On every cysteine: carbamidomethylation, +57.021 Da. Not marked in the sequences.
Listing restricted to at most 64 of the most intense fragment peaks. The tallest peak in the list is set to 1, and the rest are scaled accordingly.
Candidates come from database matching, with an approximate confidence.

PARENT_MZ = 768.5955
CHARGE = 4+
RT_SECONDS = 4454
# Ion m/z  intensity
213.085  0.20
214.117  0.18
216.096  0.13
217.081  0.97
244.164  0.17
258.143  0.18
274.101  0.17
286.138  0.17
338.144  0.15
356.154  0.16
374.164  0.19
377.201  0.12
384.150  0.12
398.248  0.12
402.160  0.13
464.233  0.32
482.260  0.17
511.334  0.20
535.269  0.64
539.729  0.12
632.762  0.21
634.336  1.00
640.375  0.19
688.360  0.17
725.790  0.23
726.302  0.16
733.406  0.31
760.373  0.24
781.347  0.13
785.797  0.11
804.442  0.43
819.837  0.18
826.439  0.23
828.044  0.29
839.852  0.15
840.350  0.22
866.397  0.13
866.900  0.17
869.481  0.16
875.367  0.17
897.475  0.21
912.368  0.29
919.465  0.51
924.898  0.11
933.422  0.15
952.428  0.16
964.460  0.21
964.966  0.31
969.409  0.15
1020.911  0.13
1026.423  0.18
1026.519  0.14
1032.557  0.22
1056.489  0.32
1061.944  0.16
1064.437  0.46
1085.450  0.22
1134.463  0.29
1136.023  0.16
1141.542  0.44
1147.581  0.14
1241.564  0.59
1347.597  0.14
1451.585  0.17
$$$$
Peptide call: SEGGASTPDSAPDRSHDADADLDAVVASTEK - 0.99
Modifications: none | Formula: C123H195N37O55 | Explained intensity: 51% | Backbone bonds with an ion: 14 of 30 | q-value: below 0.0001 | Order taken from the database: S1-E2, G4-A5, S6-T7, P8-A11, P12-A20, T29-K31
Labelled peaks:
634.336,y6
217.081,b2
535.269,y5
1241.564,y24^2
919.465,y9
804.442,y8
464.233,y4
1056.489,y20^2
733.406,y7
1134.463,b23^2
828.044,y24^3
1032.557,y10
213.085,int(PD)
374.164,a5
258.143,y2-H2O
274.101,b3
286.138,int(STP)
952.428,y29^3
933.422,y28^3
1147.581,y11
216.096,int(GAS)
402.160,b5
377.201,y3
384.150,b5-H2O

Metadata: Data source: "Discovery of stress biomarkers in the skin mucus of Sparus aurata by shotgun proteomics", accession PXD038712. The sample is from Sparus aurata. Sample details: material: skin mucus; treatment: hypoxia. The proteins had been digested by trypsin. Instrument | Q Exactive.